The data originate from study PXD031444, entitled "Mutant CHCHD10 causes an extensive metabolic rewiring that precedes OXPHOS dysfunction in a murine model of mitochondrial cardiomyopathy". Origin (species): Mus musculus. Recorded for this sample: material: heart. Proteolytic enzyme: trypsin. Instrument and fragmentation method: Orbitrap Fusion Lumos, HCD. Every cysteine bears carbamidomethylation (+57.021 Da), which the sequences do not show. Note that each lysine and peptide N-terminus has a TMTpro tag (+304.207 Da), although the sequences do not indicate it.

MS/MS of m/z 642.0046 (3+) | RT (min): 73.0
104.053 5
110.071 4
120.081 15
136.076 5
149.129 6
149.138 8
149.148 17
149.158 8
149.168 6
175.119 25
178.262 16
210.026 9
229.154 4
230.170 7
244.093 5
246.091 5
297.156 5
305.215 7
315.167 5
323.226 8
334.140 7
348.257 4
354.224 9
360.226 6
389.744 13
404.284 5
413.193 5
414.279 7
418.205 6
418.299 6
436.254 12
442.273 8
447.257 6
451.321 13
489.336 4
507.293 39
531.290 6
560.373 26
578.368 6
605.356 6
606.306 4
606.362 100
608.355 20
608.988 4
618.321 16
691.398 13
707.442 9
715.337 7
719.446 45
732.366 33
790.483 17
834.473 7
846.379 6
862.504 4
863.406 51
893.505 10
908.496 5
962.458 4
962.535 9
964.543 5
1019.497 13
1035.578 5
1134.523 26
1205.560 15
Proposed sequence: MAVLAN[Deamidated]GVMNSLQDR
Estimated confidence: very high, 99%
PTMs: deamidation on N6 | Precursor error: +2.1 ppm | Cleavages seen: 13 of 14 | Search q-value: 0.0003 | Protein match: ADP-ribosylation factor GTPase-activating protein 2 (Arfgap2, Q99K28) | Protein positions: 502-516 | Organism: Mus musculus | Observed mass: 1922.992 Da
Assignments: 104.053 [M immonium], 175.119 [y1], 244.093 [int(QD)], 246.091 [int(MN)], 297.156 [int(NSL-H2O)], 305.215 [intact tag], 315.167 [int(NSL)], 418.205 [y3], 436.254 [b1], 507.293 [b2], 531.290 [y4], 578.368 [a3], 606.362 [b3], 618.321 [y5], 715.337 [y6-NH3], 719.446 [b4], 732.366 [y6], 790.483 [b5], 846.379 [y7-NH3], 863.406 [y7], 962.535 [b7], 1019.497 [y9], 1134.523 [y10], 1205.560 [y11]